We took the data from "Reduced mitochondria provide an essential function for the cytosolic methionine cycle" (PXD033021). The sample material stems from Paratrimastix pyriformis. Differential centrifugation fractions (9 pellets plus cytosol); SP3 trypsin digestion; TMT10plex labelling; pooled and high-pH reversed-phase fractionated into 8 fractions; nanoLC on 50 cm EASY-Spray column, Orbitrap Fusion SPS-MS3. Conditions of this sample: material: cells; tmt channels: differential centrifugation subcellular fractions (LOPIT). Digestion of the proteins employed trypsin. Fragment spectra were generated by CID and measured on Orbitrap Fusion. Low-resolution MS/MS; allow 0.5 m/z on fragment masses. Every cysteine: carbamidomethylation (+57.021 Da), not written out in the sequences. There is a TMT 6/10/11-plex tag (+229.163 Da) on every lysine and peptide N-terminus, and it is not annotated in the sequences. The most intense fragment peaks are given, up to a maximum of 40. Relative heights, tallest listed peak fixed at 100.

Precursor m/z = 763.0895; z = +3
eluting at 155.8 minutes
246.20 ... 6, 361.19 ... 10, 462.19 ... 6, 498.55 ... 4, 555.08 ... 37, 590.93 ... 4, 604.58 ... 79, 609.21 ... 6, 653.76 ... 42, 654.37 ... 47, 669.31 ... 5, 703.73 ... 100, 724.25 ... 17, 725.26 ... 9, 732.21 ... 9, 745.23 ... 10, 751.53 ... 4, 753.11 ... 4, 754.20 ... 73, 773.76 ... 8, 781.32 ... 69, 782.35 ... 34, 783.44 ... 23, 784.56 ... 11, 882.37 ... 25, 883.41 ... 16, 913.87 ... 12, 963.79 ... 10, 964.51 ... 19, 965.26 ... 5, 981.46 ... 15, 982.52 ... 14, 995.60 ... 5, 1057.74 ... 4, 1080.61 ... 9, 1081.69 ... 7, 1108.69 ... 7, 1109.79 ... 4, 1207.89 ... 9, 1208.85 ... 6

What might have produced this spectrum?
VNLLNPDLVVVTGDFTDAR
Assignment confidence: near certain

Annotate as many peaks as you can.
y2: 246.20
y3: 361.19
y4: 462.19
b8^2: 555.08
b9^2: 604.58
y5: 609.21
b10^2: 654.37
b4: 669.31
b11^2: 703.73
y6: 724.25
y6 isotope: 725.26
b12-H2O^2: 745.23
y14^2: 753.11
b12^2: 754.20
y7: 781.32
y7 isotope: 782.35
y8: 882.37
y8 isotope: 883.41
b15^2 or y17-H2O^2: 913.87
b16^2: 963.79
y9: 981.46
b7: 995.60
y10 or a8: 1080.61
b8: 1108.69
b8 isotope: 1109.79
b9: 1207.89
b9 isotope: 1208.85

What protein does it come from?
Integral membrane protein (PAPYR_7005, A0ABQ8UE34), residues 176 to 194.